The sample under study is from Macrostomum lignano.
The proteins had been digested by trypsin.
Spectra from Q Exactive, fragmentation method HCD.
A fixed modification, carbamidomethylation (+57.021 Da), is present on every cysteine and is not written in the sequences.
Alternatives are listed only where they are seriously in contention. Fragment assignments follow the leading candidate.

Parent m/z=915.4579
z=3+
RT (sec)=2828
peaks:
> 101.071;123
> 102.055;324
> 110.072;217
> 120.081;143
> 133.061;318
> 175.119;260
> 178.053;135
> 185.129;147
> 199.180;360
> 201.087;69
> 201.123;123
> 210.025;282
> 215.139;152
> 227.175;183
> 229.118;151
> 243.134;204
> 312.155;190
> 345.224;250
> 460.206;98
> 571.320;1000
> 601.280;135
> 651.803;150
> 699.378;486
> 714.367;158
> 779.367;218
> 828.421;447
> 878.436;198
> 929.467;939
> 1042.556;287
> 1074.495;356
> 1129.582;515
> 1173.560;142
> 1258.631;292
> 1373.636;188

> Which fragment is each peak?
175.119: y1 +R; 345.224: y3 +GL; 571.320: y5 +PE; 699.378: y6 +Q; 828.421: y7 +E; 929.467: y8 +T; 1042.556: y9 +L; 1129.582: y10 +S; 1258.631: y11 +E; 227.175: b2 +LI; 601.280: b6; 714.367: b7 +I; 1074.495: b11; 1173.560: b12 +V; 1373.636: b14 +EA; 199.180: a2; 185.129: internal-AL; 201.087: internal-EA; 201.123: internal-IS; 215.139: internal-LT; 229.118: internal-DI; 243.134: internal-LE; 101.071: immonium Q; 102.055: immonium E

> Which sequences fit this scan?
- LIGSDDISASDVEALESLTEQPEGLR	strong

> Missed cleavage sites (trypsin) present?
It has none.

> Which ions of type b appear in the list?
b2, b6, b7, b11, b12 and b14.